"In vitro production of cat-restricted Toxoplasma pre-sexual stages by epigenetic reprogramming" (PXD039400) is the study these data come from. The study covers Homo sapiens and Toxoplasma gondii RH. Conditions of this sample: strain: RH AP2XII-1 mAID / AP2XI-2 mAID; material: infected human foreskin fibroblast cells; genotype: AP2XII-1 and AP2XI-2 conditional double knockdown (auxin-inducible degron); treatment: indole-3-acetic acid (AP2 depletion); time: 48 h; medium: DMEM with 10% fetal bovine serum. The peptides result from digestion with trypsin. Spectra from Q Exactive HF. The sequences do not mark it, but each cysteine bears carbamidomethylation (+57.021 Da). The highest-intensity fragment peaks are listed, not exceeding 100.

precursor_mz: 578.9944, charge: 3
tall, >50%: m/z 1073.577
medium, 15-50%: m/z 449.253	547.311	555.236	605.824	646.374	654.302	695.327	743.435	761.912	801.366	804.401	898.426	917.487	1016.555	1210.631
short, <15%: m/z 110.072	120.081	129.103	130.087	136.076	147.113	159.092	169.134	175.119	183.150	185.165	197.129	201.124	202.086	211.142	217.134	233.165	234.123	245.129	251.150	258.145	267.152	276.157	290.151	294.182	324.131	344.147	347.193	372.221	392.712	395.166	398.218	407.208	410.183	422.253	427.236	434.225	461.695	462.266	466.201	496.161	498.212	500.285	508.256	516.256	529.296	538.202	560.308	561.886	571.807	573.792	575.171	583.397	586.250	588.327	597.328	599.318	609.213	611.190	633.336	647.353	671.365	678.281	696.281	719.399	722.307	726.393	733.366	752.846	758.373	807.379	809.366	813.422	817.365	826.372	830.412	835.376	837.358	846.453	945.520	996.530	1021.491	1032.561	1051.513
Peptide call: LVAAGLHGVISEWNLR (secure)
Error: +2.1 ppm; Share of listed intensity explained: 30%; Bonds covered: 9 of 15; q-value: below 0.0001; Measured neutral mass: 1733.961 Da
Marked peaks:
1073.577  y9
917.487  y7
1210.631  y10
605.824  y10++
804.401  y6
761.912  y14++
1016.555  y8
185.165  a2
175.119  y1
588.327  y4
110.072  H immonium
726.393  y13++
159.092  W immonium